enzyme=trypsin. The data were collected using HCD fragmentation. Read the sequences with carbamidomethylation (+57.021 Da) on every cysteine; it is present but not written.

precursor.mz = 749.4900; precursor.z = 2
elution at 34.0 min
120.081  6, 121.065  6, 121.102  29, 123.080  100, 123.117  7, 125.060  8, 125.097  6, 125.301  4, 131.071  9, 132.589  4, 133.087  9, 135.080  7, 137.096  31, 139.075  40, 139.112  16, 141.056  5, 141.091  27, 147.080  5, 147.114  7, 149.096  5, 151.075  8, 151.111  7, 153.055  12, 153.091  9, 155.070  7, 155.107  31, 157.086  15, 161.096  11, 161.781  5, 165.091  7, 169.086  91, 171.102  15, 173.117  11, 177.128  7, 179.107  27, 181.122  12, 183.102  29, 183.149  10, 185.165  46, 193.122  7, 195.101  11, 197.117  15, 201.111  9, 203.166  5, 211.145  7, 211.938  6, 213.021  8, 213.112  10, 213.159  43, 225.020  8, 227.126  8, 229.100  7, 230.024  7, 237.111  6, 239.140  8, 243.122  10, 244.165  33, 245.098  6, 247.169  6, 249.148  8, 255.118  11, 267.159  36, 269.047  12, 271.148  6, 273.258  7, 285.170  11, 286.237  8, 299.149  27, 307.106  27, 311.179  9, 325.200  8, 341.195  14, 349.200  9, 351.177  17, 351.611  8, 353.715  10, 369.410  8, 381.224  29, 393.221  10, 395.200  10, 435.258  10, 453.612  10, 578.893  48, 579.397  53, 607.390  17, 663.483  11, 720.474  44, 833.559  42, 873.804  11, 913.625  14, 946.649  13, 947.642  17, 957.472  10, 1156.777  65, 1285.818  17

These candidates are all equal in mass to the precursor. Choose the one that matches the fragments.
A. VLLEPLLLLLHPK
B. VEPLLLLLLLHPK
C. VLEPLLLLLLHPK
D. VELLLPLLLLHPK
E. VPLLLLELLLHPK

The answer is C.

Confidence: secure
Explained peaks:
147.11,y1
185.17,a2
213.16,b2
244.17,y2
381.22,y3
578.89,y10^2+
579.40,y10^2+ isotope
607.39,y5
663.48,int(PLLLLL)
720.47,y6
833.56,y7
946.65,y8
1156.78,y10
1285.82,y11